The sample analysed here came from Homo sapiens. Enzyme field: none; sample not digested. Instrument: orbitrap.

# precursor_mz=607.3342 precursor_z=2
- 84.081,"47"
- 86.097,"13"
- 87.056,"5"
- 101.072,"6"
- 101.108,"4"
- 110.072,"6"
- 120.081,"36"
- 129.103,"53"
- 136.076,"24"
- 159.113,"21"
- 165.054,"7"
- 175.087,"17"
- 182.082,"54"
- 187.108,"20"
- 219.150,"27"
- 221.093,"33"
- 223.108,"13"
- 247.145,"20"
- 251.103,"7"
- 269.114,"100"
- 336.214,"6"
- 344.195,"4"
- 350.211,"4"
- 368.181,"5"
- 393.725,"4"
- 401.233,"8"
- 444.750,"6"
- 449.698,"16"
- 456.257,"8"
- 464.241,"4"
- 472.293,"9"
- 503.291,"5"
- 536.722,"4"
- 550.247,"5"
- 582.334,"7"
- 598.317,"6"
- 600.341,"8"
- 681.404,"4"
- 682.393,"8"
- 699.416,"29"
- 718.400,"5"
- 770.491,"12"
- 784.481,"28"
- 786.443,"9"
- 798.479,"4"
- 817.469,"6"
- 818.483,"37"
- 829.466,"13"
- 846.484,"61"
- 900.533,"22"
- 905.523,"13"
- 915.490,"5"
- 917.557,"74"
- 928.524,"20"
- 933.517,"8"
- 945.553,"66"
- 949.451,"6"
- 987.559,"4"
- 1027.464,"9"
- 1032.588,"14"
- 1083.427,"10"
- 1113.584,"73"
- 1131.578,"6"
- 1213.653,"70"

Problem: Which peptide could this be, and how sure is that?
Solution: KTNKQVFVSY [almost certain]

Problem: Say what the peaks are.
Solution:
- imm(K-NH3), 84.081
- imm(N), 87.056
- imm(Q), 101.072
- a1, 101.108
- imm(F), 120.081
- imm(Y), 136.076
- y1, 182.082
- y2-H2O, 251.103
- y2, 269.114
- b3, 344.195
- b6²⁺, 350.211
- y3, 368.181
- b4, 472.293
- b5-H2O, 582.334
- b5, 600.341
- b6-H2O, 681.404
- b6-NH3, 682.393
- b6, 699.416
- b7-NH3, 829.466
- b7, 846.484
- a8, 917.557
- b8-NH3, 928.524
- b8, 945.553
- b9, 1032.588
- prec, 1213.653

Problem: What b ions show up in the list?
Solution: b3, b4, b5, b6, b7, b8 and b9.

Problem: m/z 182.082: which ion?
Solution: The ion observed at m/z 182.082 is y1. It represents the last residue (Y), charge 1+.